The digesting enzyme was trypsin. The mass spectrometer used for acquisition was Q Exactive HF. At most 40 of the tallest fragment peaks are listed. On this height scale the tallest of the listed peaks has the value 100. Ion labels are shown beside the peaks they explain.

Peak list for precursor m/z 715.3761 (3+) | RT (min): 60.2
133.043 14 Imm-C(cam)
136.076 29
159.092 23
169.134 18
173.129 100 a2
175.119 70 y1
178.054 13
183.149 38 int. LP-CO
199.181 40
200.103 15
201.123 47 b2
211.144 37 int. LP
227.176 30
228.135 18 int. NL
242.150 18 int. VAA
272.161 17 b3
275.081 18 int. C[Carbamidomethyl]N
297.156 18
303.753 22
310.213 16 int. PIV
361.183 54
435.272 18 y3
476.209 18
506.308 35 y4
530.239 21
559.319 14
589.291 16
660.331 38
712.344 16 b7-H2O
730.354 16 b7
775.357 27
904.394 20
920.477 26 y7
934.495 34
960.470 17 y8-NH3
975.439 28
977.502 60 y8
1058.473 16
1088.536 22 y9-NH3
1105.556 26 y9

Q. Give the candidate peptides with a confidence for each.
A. TVAAC[Carbamidomethyl]NLPIVQGPC[Carbamidomethyl]R[Deamidated]AFIR
Probability: 90%